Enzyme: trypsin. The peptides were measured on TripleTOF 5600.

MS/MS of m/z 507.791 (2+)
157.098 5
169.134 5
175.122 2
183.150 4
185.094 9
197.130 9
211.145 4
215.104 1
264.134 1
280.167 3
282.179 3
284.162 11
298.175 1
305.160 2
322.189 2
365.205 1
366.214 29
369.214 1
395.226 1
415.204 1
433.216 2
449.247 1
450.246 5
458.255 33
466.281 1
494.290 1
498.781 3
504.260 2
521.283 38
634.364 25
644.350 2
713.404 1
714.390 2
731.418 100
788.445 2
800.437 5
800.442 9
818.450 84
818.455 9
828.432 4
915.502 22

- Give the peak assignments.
  157.098 = int(PS-CO) | 169.134 = a2 | 175.122 = y1 | 183.150 = int(PI-CO) | 185.094 = int(PS) | 197.130 = b2 | 211.145 = int(PI) | 280.167 = int(SPI-H2O) | 282.179 = int(PIA) | 284.162 = b3 | 298.175 = int(SPI) | 305.160 = y2-NH3 | 322.189 = y2 | 366.214 = y6++ | 369.214 = int(SPIA) | 395.226 = int(PSPI) | 433.216 = y3-NH3 | 449.247 = y8-H2O++ | 450.246 = y3 | 458.255 = y8++ | 494.290 = b5 | 498.781 = parent-H2O++ | 504.260 = y4-NH3 | 521.283 = y4 | 634.364 = y5 | 714.390 = y6-NH3 | 731.418 = y6 | 800.442 = y7-H2O | 818.450 = y7 | 915.502 = y8

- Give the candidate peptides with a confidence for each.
  1. VPSPIAQFR (confidence 99%)

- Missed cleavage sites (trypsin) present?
  Zero.

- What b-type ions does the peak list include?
  b2, b3 and b5.

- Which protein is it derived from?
  Creatine kinase S-type, mitochondrial (ckmt2a, A0A8C4E240), residues 428 to 436.